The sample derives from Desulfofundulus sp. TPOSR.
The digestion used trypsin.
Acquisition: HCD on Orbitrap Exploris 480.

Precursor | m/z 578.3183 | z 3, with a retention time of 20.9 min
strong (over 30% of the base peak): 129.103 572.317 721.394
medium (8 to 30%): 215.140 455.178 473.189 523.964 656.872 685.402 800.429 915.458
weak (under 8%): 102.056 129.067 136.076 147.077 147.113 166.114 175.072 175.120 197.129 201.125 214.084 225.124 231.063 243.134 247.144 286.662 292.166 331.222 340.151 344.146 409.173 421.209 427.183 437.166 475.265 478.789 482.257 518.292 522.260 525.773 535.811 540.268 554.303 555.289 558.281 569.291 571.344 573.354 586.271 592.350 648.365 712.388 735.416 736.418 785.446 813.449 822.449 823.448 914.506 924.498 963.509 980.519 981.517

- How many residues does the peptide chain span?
  Number of residues: 15.

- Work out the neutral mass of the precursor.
  Multiplying (m/z − 1.00728) by 3 gives a neutral mass of 1731.933 Da.

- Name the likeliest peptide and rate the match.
  1. YKEEINGAALALERR (prob. 0.99)

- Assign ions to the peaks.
  y1 175.12
y2 331.22
y2++ 166.11
y4 573.35
y9++ 478.79
y10++ 535.81
y11++ 592.35
y12++ 656.87
y13++ 721.39
y14++ 785.45
y14+++ 523.96
b2 292.17
b3 421.21
y12-NH3++ 648.37
y13-H2O++ 712.39
prec-H2O+++ 572.32
internal GA 129.07
internal EI-CO 215.14
internal EI-H2O 225.12
internal EI 243.13
E immonium 102.06
Y immonium 136.08